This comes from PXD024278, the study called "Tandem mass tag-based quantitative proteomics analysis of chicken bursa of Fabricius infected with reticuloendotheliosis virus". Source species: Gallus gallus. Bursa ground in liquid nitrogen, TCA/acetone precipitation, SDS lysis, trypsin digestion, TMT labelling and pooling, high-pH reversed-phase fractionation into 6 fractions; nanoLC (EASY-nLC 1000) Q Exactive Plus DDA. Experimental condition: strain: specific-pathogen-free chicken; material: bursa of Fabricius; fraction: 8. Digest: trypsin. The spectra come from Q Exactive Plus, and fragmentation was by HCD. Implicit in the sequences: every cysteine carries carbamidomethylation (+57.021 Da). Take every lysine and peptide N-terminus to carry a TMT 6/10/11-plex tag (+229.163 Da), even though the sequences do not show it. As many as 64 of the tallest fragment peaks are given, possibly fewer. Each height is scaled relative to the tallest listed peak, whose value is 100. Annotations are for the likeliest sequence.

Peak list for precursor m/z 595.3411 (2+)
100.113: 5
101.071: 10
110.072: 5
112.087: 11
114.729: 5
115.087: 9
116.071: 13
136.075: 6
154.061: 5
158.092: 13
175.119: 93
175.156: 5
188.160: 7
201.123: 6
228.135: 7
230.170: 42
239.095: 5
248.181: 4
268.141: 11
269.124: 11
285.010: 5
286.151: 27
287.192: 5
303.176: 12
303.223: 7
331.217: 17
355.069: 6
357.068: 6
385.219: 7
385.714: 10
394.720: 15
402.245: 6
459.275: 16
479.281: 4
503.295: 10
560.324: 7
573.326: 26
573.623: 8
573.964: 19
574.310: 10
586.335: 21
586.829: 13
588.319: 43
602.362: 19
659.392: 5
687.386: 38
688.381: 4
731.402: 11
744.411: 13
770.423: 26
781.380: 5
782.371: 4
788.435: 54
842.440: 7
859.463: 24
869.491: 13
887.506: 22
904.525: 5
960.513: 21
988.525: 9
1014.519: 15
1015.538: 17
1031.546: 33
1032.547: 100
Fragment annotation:
175.119,y1 +R
303.176,y2 +Q
402.245,y3 +V
503.295,y4 +T
602.362,y5 +V
731.402,y6 +E
859.463,y7 +Q
331.217,b1 +T
459.275,b2 +Q
588.319,b3 +E
687.386,b4 +V
788.435,b5 +T
887.506,b6 +V
158.092,y1-NH3
286.151,y2-NH3
385.219,y3-NH3
842.440,y7-NH3
770.423,b5-H2O
869.491,b6-H2O
303.223,a1
560.324,a3
659.392,a4
586.335,parent-H2O^2
586.829,parent-NH3^2
201.123,int(VT)
228.135,int(VQ)
101.071,Q immonium
112.087,R-NH3 immonium
230.170,whole tag
Suggested sequence: TQEVTVQR - almost certain, 99%
Chemical formula: C47[13C]4H89N14[15N]O17
Calculated mass: 1188.6665 Da
Error: +0.9 ppm
Explained intensity: 58%
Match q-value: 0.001
Protein match: TRAF3 interacting protein 3 (TRAF3IP3, A0A8V1AFD1)
Protein positions: 380-387
Species: Gallus gallus
Residues whose order the peaks leave open: none